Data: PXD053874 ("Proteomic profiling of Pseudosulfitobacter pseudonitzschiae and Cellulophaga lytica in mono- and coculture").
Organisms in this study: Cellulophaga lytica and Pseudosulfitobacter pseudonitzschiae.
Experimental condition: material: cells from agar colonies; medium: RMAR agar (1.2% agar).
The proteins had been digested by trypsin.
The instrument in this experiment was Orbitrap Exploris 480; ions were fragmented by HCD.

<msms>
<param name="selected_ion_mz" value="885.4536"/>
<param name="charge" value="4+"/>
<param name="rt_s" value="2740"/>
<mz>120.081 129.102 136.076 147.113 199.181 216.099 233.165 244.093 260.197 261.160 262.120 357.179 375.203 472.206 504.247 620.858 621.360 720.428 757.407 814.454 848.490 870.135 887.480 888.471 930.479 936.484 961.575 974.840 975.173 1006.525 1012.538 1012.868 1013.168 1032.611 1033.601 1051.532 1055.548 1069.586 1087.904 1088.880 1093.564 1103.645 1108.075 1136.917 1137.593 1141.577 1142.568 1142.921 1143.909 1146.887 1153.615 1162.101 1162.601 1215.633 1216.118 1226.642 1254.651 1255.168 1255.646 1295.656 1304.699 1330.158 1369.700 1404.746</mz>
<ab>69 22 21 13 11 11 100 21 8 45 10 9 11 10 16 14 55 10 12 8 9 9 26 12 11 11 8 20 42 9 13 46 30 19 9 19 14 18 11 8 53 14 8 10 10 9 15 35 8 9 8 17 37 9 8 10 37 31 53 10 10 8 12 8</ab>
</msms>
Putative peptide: LFNELDAEVGKGEYTVFLSADHAAIQVPTYLK (fairly confident)
Elemental formula: C163H248N38O50
Error: -5.0 ppm
Share of listed intensity explained: 71%
Backbone bonds with an ion: 19 of 31
From protein: Type I phosphodiesterase/nucleotide pyrophosphatase (Celly_2080, F0REC6)
Organism: Cellulophaga lytica
Measured neutral mass: 3537.785 Da
Residues whose order the peaks leave open: A7-V9, G10-K11, G12-V16, F17-L18, S19-D21, P28-Y30
Labelled peaks:
147.11: y1+
260.20: y2+
621.36: y5+
720.43: y6+
848.49: y7+
961.58: y8+
1032.61: y9+
1103.65: y10+
620.86: y11++
757.41: y14++
887.48: y16++
1162.10: y21++
1254.65: y23++
936.48: y26+++
974.84: y27+++
1012.54: y28+++
1055.55: y29+++
1093.56: y30+++
1142.57: y31+++
261.16: b2+
375.20: b3+
504.25: b4+
129.10: y1-H2O+
1255.65: b12-H2O+
233.17: a2+
216.10: internal NE-CO
244.09: internal NE
262.12: internal FN
357.18: internal NEL
472.21: internal NELD
120.08: imm F
136.08: imm Y
975.17: y27+++ 13C
1012.87: y28+++ 13C
1162.60: y21++ 13C